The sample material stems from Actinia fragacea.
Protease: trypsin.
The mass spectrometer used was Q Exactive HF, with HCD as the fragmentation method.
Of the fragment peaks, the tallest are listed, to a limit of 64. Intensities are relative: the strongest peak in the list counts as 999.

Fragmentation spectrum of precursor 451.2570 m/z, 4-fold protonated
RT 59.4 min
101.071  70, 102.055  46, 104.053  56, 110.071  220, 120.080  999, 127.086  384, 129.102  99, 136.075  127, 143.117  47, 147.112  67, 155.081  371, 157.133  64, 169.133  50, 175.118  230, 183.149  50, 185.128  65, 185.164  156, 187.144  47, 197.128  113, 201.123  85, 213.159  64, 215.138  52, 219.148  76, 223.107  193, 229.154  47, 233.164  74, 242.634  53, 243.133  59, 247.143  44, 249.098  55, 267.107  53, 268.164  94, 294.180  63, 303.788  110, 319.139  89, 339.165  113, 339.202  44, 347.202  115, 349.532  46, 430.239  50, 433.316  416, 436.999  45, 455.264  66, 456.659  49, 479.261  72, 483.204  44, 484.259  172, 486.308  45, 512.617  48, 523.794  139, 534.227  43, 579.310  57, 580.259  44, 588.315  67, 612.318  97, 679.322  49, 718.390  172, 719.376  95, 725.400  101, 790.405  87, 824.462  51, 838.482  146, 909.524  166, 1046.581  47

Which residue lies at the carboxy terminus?
Arginine, i.e. R.

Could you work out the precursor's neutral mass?
The value is 1800.999 Da, the product of (m/z − 1.00728) and 4.

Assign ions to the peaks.
175.118 → y1+
347.202 → y3+
484.259 → y4+
242.634 → y4++
612.318 → y5+
725.400 → y6+
838.482 → y7+
909.524 → y8+
455.264 → y8++
1046.581 → y9+
523.794 → y9++
349.532 → y9+++
588.315 → y10++
430.239 → y11+++
718.390 → y12++
479.261 → y12+++
824.462 → y14++
436.999 → y15++++
155.081 → b2+
268.164 → b3+
579.310 → y10-H2O++
127.086 → a2+
157.133 → AL-CO internal
185.128 → AL internal
185.164 → LV-CO internal
213.159 → LV internal
215.138 → LE-CO internal
219.148 → VF-CO internal
243.133 → LE internal
247.143 → VF internal
249.098 → EH-H2O internal
267.107 → EH internal
101.071 → immonium Q
102.055 → immonium E
110.071 → immonium H
120.080 → immonium F

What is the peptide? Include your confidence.
GPLVFLEHALIQHATR
Match probability: 99%